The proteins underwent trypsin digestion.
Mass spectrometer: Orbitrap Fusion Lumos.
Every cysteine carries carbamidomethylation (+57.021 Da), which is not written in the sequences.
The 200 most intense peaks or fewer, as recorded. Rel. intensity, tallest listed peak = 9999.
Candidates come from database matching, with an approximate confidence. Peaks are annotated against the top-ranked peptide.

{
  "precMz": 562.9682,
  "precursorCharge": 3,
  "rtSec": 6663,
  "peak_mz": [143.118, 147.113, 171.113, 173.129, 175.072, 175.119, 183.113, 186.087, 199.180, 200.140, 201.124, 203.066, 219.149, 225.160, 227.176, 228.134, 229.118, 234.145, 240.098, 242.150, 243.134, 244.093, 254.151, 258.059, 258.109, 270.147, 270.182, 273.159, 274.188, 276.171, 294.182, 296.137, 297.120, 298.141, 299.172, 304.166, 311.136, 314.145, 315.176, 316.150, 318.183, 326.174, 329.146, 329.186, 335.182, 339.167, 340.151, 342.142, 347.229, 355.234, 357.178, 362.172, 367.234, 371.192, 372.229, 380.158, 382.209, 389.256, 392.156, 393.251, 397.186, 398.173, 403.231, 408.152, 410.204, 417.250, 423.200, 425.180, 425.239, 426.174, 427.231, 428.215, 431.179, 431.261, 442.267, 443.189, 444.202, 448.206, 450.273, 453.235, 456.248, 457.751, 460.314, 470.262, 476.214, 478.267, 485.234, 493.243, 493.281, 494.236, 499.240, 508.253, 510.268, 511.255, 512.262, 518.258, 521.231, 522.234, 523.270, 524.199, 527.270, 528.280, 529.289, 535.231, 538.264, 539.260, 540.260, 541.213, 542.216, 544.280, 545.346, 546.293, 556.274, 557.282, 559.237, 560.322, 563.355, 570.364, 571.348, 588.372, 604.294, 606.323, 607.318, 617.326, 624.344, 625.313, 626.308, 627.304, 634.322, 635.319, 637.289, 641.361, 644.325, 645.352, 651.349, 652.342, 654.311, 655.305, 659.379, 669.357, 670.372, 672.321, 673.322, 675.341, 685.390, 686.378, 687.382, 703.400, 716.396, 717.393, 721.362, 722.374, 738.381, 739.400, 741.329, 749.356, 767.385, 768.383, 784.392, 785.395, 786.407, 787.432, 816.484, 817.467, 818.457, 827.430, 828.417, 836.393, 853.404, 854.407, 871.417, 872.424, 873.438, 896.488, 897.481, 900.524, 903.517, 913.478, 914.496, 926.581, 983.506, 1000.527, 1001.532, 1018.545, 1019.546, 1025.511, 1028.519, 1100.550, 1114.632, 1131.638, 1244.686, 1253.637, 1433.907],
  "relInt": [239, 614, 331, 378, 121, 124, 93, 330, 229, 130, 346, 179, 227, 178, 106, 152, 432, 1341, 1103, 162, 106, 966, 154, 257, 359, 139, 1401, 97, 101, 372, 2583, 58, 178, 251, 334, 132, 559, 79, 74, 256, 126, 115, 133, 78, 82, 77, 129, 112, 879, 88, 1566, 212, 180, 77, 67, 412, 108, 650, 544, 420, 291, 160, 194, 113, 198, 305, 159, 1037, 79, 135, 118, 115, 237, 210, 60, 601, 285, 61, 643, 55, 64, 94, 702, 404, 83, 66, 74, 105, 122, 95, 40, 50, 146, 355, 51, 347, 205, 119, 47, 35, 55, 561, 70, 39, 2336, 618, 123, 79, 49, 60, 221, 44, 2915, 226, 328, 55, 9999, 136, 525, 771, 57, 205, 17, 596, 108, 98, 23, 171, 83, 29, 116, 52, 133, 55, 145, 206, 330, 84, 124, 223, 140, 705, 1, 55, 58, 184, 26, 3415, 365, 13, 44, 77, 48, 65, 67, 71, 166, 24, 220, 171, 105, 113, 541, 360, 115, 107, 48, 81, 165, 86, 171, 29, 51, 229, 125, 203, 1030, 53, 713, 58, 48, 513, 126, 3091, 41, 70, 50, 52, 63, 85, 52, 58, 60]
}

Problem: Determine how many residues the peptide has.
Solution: 15 residues long.

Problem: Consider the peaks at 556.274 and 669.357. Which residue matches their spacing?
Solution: Measured gap 113.083 versus residue mass 113.084: a match to leucine or isoleucine (L/I).

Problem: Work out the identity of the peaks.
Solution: [(147.113, "y1"), (173.129, "int(SL-CO)"), (175.072, "int(DS-CO)"), (183.113, "int(SL-H2O)"), (186.087, "int(AN)"), (199.180, "int(LI-CO)"), (200.140, "int(NL-CO)"), (201.124, "int(SL)"), (203.066, "int(DS)"), (227.176, "int(LI)"), (228.134, "int(NL)"), (229.118, "int(ID)"), (234.145, "y2"), (240.098, "b2-H2O"), (242.150, "int(QL)"), (244.093, "int(DQ)"), (258.109, "b2"), (298.141, "int(IDS-H2O)"), (299.172, "int(ANL)"), (311.136, "b3-H2O"), (314.145, "int(QAN)"), (316.150, "int(IDS)"), (329.146, "b3"), (347.229, "y3"), (355.234, "int(QLI)"), (357.178, "int(LDQ)"), (425.180, "b4-H2O"), (427.231, "int(QANL)"), (431.179, "int(DSLD)"), (442.267, "int(QLIS)"), (443.189, "b4"), (456.248, "int(NLID)"), (460.314, "y4"), (470.262, "int(LDQL)"), (528.280, "a5"), (538.264, "b5-H2O"), (556.274, "b5"), (557.282, "b5 iso1"), (570.364, "y5-H2O"), (571.348, "y5-NH3"), (588.372, "y5"), (641.361, "a6"), (651.349, "b6-H2O"), (669.357, "b6"), (685.390, "y6-H2O"), (686.378, "y6-NH3"), (687.382, "y6-NH3 iso1"), (703.400, "y6"), (784.392, "b7"), (785.395, "b7 iso1"), (816.484, "y7"), (853.404, "b8-H2O"), (854.407, "b8-H2O iso1"), (871.417, "b8"), (872.424, "b8 iso1"), (903.517, "y8"), (1000.527, "y9-H2O"), (1001.532, "y9-H2O iso1"), (1018.545, "y9"), (1019.546, "y9 iso1")]

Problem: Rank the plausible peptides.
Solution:
  EQANLIDSLDQLISK (99%)

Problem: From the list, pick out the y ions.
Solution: y1, y2, y3, y4, y5, y6, y7, y8 and y9.

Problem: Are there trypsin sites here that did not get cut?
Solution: Missed cleavages: none.